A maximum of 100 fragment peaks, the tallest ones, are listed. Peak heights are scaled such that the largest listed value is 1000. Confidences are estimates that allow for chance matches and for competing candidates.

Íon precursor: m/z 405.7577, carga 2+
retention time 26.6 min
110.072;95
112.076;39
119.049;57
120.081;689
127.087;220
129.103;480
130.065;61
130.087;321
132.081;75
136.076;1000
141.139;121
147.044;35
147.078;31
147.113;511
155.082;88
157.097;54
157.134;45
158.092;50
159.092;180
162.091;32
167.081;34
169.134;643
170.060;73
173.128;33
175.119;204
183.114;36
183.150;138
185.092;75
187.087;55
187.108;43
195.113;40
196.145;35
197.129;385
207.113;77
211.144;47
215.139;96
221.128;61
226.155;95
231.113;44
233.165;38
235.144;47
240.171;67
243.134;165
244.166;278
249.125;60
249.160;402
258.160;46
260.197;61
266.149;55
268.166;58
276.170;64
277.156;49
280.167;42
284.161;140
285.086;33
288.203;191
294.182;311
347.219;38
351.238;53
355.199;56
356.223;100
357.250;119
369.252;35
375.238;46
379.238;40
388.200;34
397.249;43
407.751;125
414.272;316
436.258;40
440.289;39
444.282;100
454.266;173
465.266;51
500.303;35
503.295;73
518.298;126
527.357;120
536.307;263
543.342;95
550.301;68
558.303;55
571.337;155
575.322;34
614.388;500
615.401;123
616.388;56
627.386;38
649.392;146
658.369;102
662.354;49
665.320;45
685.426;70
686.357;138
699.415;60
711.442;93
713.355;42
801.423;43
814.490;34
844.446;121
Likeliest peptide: [+26.0157]-VASLGPIK
Confidence: 75%
Lower-ranked matches: -
Measured neutral mass: 809.501 Da
Assigned peaks:
mz,ion
129.103,y1-H2O+
130.087,y1-NH3+
147.113,y1+
169.134,a2+
197.129,b2+
260.197,y2+
266.149,b3-H2O+
268.166,internal LGP
284.161,b3+
355.199,internal SLGP
357.250,y3+
369.252,a4+
379.238,b4-H2O+
397.249,b4+
414.272,y4+
436.258,b5-H2O+
454.266,b5+
527.357,y5+
614.388,y6+
685.426,y7+

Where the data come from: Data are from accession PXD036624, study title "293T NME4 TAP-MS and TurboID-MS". The specimen is from Homo sapiens. Experimental condition: strain: HEK293T; material: cells; treatment: bait: NME4. Digestion was done with trypsin. The fragmentation method was HCD, and the measurements were made on Q Exactive HF.